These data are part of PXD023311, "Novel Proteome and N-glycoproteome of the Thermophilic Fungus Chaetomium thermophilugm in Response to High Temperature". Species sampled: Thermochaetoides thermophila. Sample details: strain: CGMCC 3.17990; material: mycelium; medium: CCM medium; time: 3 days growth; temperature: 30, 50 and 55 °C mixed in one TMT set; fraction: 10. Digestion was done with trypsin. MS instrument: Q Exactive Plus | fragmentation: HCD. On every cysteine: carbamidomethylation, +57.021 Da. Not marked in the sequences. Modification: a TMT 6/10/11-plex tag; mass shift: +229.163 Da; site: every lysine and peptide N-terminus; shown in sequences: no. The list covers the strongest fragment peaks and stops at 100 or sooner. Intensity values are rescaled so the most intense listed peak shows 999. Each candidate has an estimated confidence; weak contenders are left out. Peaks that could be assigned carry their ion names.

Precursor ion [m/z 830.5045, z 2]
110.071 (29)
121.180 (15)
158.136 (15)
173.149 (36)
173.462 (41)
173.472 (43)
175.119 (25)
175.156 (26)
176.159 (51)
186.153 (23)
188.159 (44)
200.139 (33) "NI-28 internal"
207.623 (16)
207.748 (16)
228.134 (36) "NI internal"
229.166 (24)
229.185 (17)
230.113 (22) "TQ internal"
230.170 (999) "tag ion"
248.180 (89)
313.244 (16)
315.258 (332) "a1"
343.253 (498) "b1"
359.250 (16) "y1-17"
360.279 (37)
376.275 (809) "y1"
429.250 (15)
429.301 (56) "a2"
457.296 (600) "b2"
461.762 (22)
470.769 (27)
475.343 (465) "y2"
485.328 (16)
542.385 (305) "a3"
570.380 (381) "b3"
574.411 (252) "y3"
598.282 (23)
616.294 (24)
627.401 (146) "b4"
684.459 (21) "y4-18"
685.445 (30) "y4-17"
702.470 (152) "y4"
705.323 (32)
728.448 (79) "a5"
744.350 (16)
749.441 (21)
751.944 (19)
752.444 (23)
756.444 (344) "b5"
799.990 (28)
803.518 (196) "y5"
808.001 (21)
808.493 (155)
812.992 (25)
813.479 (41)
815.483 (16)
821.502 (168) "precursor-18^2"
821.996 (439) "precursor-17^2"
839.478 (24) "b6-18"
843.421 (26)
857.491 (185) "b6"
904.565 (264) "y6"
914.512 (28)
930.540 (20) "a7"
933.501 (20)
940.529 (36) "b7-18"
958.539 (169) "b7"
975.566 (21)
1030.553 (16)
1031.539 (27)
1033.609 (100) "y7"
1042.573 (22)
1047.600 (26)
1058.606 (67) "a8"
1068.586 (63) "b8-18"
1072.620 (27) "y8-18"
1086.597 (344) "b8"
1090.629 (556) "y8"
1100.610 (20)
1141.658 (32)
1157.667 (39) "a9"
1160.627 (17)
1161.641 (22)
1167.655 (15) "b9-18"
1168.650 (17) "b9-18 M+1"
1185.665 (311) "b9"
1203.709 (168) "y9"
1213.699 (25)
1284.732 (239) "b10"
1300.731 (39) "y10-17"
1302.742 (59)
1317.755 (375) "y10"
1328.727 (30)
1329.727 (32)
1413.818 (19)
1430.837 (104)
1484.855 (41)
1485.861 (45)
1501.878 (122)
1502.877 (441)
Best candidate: INIGETTQVVK [0.99]
Formula: C68[13C]8H132N16[15N]2O22; Matched intensity: 81%; Bond coverage: 10 of 10; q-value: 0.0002; Protein match: Peptidase M20 dimerisation domain-containing protein (CTHT_0031810, G0S4V5); Position in protein: 437-447; Taxon: Chaetomium thermophilum; Observed mass: 1658.994 Da; Order not shown by the fragments: none